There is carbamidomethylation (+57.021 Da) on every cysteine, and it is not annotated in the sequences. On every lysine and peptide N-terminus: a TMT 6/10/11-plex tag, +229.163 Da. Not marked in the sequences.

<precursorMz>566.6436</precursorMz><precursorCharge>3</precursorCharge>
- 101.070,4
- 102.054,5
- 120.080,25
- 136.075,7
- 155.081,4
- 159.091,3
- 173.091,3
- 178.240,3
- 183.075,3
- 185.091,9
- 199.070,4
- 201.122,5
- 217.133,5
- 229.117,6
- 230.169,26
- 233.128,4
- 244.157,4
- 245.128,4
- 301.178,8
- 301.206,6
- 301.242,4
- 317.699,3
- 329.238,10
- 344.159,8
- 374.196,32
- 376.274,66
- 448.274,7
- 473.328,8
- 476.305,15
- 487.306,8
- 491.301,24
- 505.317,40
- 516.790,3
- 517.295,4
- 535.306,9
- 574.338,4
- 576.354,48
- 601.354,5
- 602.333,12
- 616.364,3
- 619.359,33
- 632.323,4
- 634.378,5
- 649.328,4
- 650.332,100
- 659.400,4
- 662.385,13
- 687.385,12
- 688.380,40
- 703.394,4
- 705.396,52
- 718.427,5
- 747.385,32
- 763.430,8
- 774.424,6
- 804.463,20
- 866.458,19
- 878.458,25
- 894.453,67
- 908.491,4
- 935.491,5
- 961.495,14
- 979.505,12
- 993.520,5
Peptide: AFSDPFVEAEK
Posterior probability: 99%
Close rivals: none
Modified residues: only the fixed ones
Chemical formula: C73[13C]8H122N14[15N]2O23
Monoisotopic mass: 1696.9078 Da
Intensity explained: 61%
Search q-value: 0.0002
Measured neutral mass: 1696.909 Da
Fragment annotation: 102.054 E immonium; 120.080 F immonium; 201.122 internal VE-CO; 217.133 internal PF-CO; 229.117 internal VE; 230.169 tag ion; 244.157 y2-H2O(2+); 245.128 internal PF; 301.206 b1; 376.274 y1; 448.274 b2; 487.306 y2-H2O; 505.317 y2; 517.295 b3-H2O; 535.306 b3; 576.354 y3; 632.323 b4-H2O; 650.332 b4; 687.385 y4-H2O; 705.396 y4; 747.385 b5; 804.463 y5; 866.458 a6; 894.453 b6; 993.520 b7

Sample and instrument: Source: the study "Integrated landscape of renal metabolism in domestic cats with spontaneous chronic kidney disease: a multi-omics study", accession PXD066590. The specimen is from Felis catus. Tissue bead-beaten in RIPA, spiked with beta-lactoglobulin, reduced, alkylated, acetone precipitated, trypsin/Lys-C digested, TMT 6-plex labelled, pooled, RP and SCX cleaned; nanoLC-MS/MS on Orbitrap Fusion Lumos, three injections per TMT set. Peptides were produced with trypsin as the protease. The spectra were recorded on Orbitrap Fusion Lumos.